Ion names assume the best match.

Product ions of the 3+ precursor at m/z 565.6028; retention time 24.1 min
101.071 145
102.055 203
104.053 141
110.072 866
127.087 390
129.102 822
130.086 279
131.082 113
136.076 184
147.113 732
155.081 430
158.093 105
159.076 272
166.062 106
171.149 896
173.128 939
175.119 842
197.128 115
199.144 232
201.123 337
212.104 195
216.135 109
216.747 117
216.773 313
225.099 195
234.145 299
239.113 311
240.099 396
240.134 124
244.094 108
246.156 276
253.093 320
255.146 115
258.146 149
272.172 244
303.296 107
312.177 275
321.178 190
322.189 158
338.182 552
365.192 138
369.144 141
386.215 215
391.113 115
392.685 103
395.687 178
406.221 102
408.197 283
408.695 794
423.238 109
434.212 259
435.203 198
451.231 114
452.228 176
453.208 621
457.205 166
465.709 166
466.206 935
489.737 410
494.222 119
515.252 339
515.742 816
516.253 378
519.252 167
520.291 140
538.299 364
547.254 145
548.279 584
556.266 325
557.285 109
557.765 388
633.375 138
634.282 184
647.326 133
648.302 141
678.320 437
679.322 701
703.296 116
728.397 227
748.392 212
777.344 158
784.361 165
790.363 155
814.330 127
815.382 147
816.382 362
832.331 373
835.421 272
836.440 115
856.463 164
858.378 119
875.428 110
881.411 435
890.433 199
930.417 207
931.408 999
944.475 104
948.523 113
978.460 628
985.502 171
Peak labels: 175.119: y1; 633.375: y6; 748.392: y7; 835.421: y8; 948.523: y9; 647.326: y13 2+; 159.076: b2; 158.093: y1-NH3; 131.082: a2; 102.055: immonium E
Candidate peptides:
1. TGNESGSNLSDSGSVKR, 90%
Modified residues: none
Calculated mass: 1693.7867 Da
Explained intensity: 8%
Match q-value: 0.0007
Species: Homo sapiens
Likely interfering peptide: VVDHYENPR/2 at m/z 564.78, with 199.144: b2; 272.172: y2; 386.215: y3; 451.231: b4; 678.320: y5; 815.382: y6

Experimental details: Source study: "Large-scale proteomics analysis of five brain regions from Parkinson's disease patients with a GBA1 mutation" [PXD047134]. The sample was sourced from Homo sapiens. Sample conditions: material: brain tissue; clinical group: idiopathic Parkinson's disease. The proteins were cleaved with trypsin. Peptides were fragmented with HCD and the spectra were recorded on Q Exactive HF.